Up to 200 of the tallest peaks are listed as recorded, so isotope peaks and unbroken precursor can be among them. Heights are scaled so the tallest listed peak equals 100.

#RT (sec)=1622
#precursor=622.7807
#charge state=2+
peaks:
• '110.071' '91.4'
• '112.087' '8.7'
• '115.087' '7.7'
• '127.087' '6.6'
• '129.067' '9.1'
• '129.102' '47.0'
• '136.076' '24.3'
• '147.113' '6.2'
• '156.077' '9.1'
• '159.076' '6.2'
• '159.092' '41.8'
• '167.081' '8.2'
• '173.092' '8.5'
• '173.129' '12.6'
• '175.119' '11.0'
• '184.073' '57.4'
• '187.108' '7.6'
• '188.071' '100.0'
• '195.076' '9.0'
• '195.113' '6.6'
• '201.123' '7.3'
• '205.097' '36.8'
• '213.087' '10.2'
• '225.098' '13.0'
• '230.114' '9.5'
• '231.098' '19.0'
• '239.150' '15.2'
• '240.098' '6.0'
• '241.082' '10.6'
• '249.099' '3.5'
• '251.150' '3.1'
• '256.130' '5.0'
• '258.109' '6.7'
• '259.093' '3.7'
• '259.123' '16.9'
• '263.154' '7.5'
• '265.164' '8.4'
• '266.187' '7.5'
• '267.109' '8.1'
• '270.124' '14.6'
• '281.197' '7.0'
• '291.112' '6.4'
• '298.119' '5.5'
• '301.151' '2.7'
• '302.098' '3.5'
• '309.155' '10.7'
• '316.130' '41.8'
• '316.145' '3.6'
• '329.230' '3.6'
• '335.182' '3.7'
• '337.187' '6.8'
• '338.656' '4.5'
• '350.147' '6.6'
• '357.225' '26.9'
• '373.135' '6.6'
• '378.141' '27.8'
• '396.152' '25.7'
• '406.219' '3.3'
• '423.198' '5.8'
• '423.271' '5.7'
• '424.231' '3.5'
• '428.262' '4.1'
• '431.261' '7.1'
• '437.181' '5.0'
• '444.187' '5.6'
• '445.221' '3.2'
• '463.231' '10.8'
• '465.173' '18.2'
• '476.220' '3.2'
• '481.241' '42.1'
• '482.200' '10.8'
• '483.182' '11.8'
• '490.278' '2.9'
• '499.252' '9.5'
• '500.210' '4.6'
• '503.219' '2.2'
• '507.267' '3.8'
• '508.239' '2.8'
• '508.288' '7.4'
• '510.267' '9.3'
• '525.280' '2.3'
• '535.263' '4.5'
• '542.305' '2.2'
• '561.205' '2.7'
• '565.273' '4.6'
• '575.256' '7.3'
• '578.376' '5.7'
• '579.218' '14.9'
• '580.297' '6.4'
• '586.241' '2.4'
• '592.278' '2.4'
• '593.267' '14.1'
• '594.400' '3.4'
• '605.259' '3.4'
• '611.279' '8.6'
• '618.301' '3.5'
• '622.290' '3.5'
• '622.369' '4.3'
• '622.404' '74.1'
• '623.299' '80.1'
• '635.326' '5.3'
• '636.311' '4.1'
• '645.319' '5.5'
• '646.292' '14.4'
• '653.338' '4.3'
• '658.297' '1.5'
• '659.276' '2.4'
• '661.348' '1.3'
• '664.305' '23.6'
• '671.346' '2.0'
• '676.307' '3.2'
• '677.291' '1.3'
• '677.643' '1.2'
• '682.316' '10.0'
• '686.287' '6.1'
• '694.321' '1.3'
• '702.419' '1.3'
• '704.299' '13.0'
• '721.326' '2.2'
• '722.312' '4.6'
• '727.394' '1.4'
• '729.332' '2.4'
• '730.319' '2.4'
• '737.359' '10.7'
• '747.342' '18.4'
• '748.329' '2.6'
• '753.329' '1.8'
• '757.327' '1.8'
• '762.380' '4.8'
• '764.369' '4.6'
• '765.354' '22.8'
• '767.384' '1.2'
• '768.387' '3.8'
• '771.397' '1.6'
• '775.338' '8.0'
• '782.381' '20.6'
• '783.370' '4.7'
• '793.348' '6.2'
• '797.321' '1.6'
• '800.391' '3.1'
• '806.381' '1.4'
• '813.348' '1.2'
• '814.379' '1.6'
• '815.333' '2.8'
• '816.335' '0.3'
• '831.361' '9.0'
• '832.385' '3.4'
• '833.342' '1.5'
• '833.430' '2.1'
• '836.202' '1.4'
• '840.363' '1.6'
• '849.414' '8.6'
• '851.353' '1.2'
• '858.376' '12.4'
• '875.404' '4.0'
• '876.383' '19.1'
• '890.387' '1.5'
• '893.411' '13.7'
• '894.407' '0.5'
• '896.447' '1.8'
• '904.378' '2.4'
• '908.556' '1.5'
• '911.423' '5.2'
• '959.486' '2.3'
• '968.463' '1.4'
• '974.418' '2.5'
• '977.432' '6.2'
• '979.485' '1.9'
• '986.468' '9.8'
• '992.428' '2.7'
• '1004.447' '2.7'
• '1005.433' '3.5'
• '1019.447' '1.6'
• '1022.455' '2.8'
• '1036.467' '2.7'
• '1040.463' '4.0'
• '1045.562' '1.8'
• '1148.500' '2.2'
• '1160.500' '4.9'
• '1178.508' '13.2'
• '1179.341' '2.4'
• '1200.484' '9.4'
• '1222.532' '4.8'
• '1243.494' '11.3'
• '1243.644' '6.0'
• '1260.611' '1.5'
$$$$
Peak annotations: [(205.097, "y1"), (762.380, "y6"), (849.414, "y7"), (986.468, "y8"), (259.093, "b2"), (396.152, "b3"), (483.182, "b4"), (611.279, "b5"), (682.316, "b6"), (783.370, "b7"), (911.423, "b8"), (1040.463, "b9"), (316.130, "y2-18"), (444.187, "y3-18"), (832.385, "y7-17"), (968.463, "y8-18"), (241.082, "b2-18"), (378.141, "b3-18"), (465.173, "b4-18"), (593.267, "b5-18"), (664.305, "b6-18"), (765.354, "b7-18"), (893.411, "b8-18"), (1022.455, "b9-18"), (231.098, "a2"), (301.151, "int. ATQ"), (424.231, "int. HSKA"), (110.071, "imm(H)"), (159.092, "imm(W)"), (894.407, "b8-18 13C")]
Sequence: EEHSKATQEW
Est. probability: 99%
Molecular formula: C53H77N15O20; Cleavages seen: 8 of 9; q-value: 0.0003; Protein: Nuclear mitotic apparatus protein 1 (NUMA1, Q14980); Protein positions: 346-355; Observed mass: 1243.547 Da

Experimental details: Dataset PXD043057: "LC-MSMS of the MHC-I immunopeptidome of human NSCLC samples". Sample source (organism): Homo sapiens. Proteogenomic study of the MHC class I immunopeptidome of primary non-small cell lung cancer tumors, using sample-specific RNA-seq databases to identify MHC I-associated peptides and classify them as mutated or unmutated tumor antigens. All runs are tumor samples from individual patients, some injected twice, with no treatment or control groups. These are peptides measured without any protease digest. Acquired on orbitrap.